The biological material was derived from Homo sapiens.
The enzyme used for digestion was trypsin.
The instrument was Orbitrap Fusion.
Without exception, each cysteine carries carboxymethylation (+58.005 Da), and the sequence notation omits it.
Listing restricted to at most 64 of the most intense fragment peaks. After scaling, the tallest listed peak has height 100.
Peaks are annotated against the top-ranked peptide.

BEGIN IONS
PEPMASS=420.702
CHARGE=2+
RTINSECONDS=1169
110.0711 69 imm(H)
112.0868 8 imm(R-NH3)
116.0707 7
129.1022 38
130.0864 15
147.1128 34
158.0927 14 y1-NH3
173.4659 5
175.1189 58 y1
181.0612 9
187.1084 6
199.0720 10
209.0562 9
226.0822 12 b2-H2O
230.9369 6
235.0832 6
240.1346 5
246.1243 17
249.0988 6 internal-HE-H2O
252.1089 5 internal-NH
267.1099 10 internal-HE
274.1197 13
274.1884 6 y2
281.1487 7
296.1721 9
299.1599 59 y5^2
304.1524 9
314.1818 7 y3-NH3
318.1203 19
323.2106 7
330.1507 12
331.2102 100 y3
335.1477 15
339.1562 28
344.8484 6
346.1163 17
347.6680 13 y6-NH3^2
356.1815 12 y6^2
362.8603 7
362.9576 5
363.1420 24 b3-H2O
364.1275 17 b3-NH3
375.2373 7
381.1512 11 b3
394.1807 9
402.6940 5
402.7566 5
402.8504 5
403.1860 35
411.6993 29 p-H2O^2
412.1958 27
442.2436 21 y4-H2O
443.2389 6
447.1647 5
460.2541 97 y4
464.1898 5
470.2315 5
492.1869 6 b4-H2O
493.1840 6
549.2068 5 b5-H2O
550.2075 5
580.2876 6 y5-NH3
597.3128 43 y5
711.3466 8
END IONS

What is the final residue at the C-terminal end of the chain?
R = arginine.

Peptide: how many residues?
Length: 7 residues.

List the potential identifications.
ENHEGVR - confident, 99%